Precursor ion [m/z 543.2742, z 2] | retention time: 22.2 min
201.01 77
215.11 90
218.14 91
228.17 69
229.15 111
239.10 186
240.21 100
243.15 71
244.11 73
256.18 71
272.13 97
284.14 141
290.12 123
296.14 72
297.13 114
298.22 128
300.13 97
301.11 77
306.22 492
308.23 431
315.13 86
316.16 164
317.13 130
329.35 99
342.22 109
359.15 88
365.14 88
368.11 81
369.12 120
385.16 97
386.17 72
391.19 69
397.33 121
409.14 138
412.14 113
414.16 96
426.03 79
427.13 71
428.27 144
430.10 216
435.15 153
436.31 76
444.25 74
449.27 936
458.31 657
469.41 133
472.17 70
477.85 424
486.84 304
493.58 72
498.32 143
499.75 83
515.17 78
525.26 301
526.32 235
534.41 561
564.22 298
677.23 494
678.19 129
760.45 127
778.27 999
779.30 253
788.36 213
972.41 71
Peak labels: 306.22 (y_2); 435.15 (y_3); 564.22 (y_4); 677.23 (y_5); 778.27 (y_6); 458.31 (y_7²⁺); 972.41 (y_8); 486.84 (y_8²⁺); 308.23 (b_3); 409.14 (b_4); 290.12 (b_3-H2O); 391.19 (b_4-H2O); 534.41 (precursor-H2O²⁺); 678.19 (y_5 iso1); 779.30 (y_6 iso1)
Hits:
- LGHTIEEMR, probability 0.99
Modifications: none; Mass error: +0.3 ppm; Cleavages seen: 7 of 8; From protein: Sensor histidine kinase CssS (cssS, O32193); Observed mass: 1084.534 Da; Order not shown by the fragments: M8-R9

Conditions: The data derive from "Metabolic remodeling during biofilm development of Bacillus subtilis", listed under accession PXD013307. Sample: Bacillus subtilis subsp. subtilis NCIB 3610 = ATCC 6051 = DSM 10. Sample conditions: strain: NCIB 3610; material: pellicle biofilm cells; time: 32 h. The digesting enzyme was trypsin. Tandem mass spectra were obtained by HCD. Low-resolution MS/MS; allow 0.5 m/z on fragment masses.